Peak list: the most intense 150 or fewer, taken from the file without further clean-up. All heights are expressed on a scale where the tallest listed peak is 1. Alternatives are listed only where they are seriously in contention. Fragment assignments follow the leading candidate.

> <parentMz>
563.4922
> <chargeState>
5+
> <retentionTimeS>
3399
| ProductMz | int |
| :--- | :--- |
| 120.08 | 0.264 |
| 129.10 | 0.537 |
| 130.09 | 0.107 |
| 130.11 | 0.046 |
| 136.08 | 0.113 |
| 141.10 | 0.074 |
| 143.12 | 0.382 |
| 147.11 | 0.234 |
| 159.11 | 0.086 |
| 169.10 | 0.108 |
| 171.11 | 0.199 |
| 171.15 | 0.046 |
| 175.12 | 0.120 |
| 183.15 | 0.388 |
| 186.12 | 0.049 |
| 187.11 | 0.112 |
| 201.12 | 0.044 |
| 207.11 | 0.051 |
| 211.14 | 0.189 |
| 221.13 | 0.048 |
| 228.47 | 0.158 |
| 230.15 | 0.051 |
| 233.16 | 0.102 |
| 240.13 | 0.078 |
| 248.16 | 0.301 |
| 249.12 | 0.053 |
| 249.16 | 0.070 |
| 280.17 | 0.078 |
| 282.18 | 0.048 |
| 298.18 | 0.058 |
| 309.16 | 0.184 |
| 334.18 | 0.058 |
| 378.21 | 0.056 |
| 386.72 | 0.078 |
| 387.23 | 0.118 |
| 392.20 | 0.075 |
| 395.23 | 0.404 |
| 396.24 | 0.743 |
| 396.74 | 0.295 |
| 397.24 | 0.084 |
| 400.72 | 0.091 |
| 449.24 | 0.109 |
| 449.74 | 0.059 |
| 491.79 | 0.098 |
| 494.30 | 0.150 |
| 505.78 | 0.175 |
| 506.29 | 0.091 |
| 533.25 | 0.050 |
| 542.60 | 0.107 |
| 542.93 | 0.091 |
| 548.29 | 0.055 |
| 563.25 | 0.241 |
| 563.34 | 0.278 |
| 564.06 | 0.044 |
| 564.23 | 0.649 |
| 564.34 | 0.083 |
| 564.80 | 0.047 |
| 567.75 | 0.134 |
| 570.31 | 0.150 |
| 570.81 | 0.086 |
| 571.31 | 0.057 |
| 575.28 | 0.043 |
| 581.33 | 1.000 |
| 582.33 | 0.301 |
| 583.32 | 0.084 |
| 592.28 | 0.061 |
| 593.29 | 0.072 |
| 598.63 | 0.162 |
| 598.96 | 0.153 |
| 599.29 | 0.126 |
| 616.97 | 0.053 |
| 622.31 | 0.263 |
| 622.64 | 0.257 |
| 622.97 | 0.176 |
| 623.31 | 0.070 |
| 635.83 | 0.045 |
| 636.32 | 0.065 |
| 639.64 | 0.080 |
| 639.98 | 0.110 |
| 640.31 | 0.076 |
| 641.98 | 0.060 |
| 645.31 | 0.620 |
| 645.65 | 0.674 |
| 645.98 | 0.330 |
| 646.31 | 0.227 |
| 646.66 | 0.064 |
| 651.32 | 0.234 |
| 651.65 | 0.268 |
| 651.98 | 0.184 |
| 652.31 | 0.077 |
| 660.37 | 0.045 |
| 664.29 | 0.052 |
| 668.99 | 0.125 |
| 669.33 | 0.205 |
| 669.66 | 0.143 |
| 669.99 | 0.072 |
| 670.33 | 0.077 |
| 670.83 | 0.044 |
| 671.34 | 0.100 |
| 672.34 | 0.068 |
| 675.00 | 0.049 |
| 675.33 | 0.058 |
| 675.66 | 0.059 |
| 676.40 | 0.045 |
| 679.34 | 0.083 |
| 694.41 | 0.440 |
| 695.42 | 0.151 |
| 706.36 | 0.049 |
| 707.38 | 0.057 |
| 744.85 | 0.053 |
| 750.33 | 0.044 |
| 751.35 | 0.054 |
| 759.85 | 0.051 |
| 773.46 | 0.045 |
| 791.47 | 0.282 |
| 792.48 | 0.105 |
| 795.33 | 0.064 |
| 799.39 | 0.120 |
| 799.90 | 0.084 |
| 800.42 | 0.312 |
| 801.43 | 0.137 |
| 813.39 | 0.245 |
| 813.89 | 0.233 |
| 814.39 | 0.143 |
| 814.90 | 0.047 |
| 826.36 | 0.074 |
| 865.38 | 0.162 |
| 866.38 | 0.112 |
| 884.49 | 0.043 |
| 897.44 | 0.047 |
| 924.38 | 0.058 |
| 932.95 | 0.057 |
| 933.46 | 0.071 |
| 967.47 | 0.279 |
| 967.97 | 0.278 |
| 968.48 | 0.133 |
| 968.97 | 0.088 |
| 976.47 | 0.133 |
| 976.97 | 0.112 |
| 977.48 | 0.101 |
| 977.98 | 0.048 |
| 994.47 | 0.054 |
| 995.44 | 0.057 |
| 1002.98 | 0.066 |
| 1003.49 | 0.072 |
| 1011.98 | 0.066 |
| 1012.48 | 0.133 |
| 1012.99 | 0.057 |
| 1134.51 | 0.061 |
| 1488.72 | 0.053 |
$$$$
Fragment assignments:
| m/z | ion |
|---|---|
| 147.11 | y1 +K |
| 248.16 | y2 +T |
| 395.23 | y3 +F |
| 494.30 | y4 +V |
| 581.33 | y5 +S |
| 694.41 | y6 +L |
| 791.47 | y7 +P |
| 396.24 | y7^2 |
| 186.12 | b2 +KG |
| 800.42 | b8 |
| 400.72 | b8^2 |
| 449.24 | b9^2 +P |
| 505.78 | b10^2 +L |
| 570.31 | b11^2 +E |
| 635.83 | b12^2 +M |
| 679.34 | b13^2 +S |
| 1488.72 | b14 +M |
| 744.85 | b14^2 |
| 813.39 | b15^2 +H |
| 542.60 | b15^3 |
| 897.44 | b17^2 +PA |
| 598.63 | b17^3 |
| 932.95 | b18^2 +A |
| 622.31 | b18^3 |
| 976.47 | b19^2 +S |
| 651.32 | b19^3 |
| 1011.98 | b20^2 +A |
| 675.00 | b20^3 |
| 129.10 | y1-H2O |
| 130.09 | y1-NH3 |
| 230.15 | y2-H2O |
| 378.21 | y3-NH3 |
| 676.40 | y6-H2O |
| 773.46 | y7-H2O |
| 387.23 | y7-H2O^2 |
| 169.10 | b2-NH3 |
| 583.32 | b6-H2O |
| 392.20 | b8-NH3^2 |
| 967.47 | b19-H2O^2 |
| 1002.98 | b20-H2O^2 |
| 159.11 | SV-CO internal |
| 183.15 | PL-CO internal |
| 187.11 | SV internal |
| 201.12 | LS internal |
| 211.14 | PL internal |
| 221.13 | FT-CO internal |
| 240.13 | PAA internal |
| 249.12 | FT internal |
| 280.17 | PLS-H2O internal |
| 282.18 | APL internal |
| 298.18 | PLS internal |
| 334.18 | SVF internal |
| 120.08 | imm(F) |
| 130.11 | y1-H2O+i |
| 249.16 | y2+i |
| 396.74 | y7^2+i |
| 397.24 | y7^2+2i |
| 449.74 | b9^2+i |
| 506.29 | b10^2+i |
| 542.93 | b15^3+i |
| 570.81 | b11^2+i |
| 571.31 | b11^2+2i |
| 582.33 | y5+i |
| 598.96 | b17^3+i |
| 599.29 | b17^3+2i |
| 622.64 | b18^3+i |
| 622.97 | b18^3+2i |
| 623.31 | b18^3+3i |
| 651.65 | b19^3+i |
| 675.33 | b20^3+i |
| 675.66 | b20^3+2i |
| 695.42 | y6+i |
| 792.48 | y7+i |
| 801.43 | b8+i |
| 813.89 | b15^2+i |
| 814.39 | b15^2+2i |
| 814.90 | b15^2+3i |
| 933.46 | b18^2+i |
| 967.97 | b19-H2O^2+i |
| 968.48 | b19-H2O^2+2i |
| 976.97 | b19^2+i |
| 977.48 | b19^2+2i |
| 977.98 | b19^2+3i |
| 1012.48 | b20^2+i |
Candidate: KGTGKEQAPLEMSMHPAASAPLSVFTK
Probability: 0.99
Theoretical neutral mass: 2812.4252 Da | Bonds covered: 19 of 26 | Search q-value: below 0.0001 | Species: Homo sapiens | Measured neutral mass: 2812.425 Da | Residues the ladder does not order: K1-G2, T3-A8, P16-A17

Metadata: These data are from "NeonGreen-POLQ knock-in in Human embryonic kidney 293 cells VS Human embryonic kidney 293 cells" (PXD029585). The sample material stems from Homo sapiens. Sample conditions: strain: HEK-293T; material: nuclear extract; extract: mNeonGreen-Trap immunoprecipitation. Protease for the digest: trypsin. Instrument and fragmentation method: Orbitrap Exploris 480, HCD.